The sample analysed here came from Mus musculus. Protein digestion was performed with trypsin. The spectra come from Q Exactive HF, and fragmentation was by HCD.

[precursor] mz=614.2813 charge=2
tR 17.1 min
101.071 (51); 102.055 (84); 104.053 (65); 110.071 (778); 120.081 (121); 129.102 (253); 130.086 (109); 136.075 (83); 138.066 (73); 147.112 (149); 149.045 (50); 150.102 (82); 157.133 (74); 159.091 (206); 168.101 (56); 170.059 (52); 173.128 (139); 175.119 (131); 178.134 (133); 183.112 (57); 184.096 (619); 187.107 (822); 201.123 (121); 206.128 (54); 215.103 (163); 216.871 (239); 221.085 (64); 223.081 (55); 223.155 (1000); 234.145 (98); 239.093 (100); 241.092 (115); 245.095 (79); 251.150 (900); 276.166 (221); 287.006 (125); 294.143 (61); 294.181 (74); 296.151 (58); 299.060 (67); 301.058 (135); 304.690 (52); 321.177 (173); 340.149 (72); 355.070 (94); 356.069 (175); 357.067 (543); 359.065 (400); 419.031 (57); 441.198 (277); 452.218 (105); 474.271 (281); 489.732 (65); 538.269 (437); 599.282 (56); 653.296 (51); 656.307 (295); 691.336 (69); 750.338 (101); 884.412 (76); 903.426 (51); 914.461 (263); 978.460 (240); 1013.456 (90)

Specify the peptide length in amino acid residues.
The peptide has 10 residues.

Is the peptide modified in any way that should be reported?
Yes, specifically succinylation on K4.

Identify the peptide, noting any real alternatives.
DVEK[Succinyl]GFMSSK
Assignment confidence: high

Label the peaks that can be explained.
102.055 (imm E), 104.053 (imm M), 120.081 (imm F), 129.102 (y1-H2O), 130.086 (y1-NH3), 147.112 (y1), 187.107 (a2), 215.103 (b2), 234.145 (y2), 321.177 (y3), 452.218 (y4), 599.282 (y5), 656.307 (y6), 884.412 (y7), 1013.456 (y8)

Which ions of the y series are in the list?
y1, y2, y3, y4, y5, y6, y7 and y8.

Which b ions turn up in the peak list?
b2.

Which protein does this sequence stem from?
Dynamin-1 (Dnm1, P39053), residues 574 to 583; it is shared, with other genes numbering 1.